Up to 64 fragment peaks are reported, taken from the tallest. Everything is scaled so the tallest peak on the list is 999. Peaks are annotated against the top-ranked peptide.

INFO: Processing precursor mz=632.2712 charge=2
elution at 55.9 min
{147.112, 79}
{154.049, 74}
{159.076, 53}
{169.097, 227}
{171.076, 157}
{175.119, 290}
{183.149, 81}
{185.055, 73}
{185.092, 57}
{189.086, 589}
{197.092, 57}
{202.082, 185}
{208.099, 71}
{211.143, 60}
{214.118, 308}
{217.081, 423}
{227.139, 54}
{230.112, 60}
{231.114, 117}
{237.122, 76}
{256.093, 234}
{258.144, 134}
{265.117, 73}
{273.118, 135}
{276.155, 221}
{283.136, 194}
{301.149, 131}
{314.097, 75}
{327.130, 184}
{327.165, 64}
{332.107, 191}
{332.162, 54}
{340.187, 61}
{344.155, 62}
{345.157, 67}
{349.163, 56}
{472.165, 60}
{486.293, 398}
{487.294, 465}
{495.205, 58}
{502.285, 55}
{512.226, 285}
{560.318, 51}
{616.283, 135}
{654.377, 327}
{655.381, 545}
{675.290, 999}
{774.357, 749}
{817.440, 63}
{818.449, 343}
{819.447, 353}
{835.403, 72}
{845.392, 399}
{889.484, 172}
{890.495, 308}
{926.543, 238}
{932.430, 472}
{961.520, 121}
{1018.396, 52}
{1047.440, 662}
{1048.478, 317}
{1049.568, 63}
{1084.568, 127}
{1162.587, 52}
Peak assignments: y1 +R 175.119; y3 +CA 349.163; y4 +Y 512.226; y5 +Y 675.290; y6 +V 774.357; y7 +A 845.392; y8 +S 932.430; y9 +D 1047.440; b2 +SE 217.081; b3 +D 332.107; y4-NH3 495.205; b3-H2O 314.097; b5-H2O 472.165; a2 189.086; int(SA) 159.076; int(SAV) 258.144; int(YY) 327.130
Putative IDs: {"SEDSAVYYCAR": "99%"}
Mods: none; Chemical formula: C53H78N14O20S; Mass error: +3.2 ppm; Explained intensity: 44%; Bonds covered: 8 of 10; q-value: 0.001; Neutral mass: 1262.528 Da; Specificity: one end was not made by the enzyme

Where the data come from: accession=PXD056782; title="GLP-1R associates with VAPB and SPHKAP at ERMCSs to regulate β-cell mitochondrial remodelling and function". organism=Rattus norvegicus. Conditions of this sample: material: beta cell line (insulinoma cells); extract: anti-FLAG co-immunoprecipitate, on-bead tryptic digest. For digestion, trypsin was used. The instrument was Q Exactive, and the fragmentation method was HCD.